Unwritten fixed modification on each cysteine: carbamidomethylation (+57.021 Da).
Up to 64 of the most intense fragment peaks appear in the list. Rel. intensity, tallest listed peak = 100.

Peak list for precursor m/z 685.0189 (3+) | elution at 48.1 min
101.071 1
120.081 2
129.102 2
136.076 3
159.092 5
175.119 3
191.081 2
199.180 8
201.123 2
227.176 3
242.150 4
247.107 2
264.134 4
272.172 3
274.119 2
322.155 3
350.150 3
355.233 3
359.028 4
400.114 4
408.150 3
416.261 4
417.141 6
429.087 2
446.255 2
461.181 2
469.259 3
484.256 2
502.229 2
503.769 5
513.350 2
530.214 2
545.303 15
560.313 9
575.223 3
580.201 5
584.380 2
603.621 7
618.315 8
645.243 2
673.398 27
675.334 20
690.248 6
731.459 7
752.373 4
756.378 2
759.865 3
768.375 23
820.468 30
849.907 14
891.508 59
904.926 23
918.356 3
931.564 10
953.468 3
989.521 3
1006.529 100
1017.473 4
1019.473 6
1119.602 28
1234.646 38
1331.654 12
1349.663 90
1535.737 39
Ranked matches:
* ILQYWDDIDAFKEQLR, 99%
Modifications: none
Calculated mass: 2052.0316 Da
Intensity explained: 84%
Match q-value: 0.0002
Observed mass: 2052.035 Da
Assignments: imm. Q 101.071 | imm. F 120.081 | imm. Y 136.076 | imm. W 159.092 | y1 175.119 | a2 199.180 | b2 227.176 | int. LQ 242.150 | int. YW-CO 322.155 | int. YW 350.150 | b3 355.233 | y3 416.261 | int. WDD 417.141 | y7^2 446.255 | y8^2 503.769 | y4 545.303 | y9^2 560.313 | int. YWDD 580.201 | y5 673.398 | y11^2 675.334 | y12-NH3^2 759.865 | y12^2 768.375 | y6 820.468 | y13^2 849.907 | y7 891.508 | y14-H2O^2 904.926 | y8 1006.529 | y9 1119.602 | y10 1234.646 | y11-H2O 1331.654 | y11 1349.663 | y12 1535.737

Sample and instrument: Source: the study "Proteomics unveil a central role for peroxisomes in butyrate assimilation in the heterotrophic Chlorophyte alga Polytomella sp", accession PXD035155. The sample was prepared from Polytomella sp. SAG 198.80. Sample details: strain: SAG 198.80; material: cells; medium: HBP medium with butyrate (1 gC/L); time: exponential growth phase. Protein cleavage by trypsin. The measurements were made on Q Exactive HF.